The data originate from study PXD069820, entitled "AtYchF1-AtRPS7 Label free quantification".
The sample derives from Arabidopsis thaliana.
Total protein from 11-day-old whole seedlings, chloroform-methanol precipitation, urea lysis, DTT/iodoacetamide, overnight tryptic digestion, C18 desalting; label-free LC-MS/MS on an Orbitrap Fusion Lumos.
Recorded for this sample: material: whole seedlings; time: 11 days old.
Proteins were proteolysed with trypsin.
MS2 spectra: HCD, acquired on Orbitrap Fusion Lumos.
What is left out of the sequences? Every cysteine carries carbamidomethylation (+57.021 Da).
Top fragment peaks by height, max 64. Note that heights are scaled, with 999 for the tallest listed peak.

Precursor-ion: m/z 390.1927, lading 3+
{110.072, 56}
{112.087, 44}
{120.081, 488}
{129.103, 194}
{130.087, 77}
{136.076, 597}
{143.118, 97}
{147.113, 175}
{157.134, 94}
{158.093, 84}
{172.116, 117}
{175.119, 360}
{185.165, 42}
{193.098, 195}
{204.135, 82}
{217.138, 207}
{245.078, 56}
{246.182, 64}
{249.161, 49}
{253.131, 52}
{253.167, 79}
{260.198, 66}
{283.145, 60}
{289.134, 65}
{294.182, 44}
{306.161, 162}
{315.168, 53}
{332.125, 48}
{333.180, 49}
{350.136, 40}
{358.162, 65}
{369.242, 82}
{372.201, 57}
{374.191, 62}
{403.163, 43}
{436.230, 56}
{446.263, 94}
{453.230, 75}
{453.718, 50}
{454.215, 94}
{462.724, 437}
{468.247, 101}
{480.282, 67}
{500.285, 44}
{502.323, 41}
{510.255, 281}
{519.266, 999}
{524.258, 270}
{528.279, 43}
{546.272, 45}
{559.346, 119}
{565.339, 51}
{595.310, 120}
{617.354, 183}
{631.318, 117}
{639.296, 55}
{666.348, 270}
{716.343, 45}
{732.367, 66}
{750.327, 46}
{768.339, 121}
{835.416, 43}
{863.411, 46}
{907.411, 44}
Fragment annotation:
175.119: y1
306.161: y2
453.230: y3
510.255: y4
639.296: y5
768.339: y6
462.724: y7^2
519.266: y8^2
716.343: b6
863.411: b7
158.093: y1-NH3
289.134: y2-NH3
750.327: y6-H2O
907.411: y7-NH3
453.718: y7-H2O^2
454.215: y7-NH3^2
217.138: a2
835.416: a7
528.279: int. IREE
112.087: imm. R-NH3
120.081: imm. F
First choice: MIREEGFMR (confidence 99%)
Mods: none
Theoretical neutral mass: 1167.5529 Da
Intensity explained: 47%
Protein's organism: Arabidopsis thaliana
Precursor neutral mass: 1167.556 Da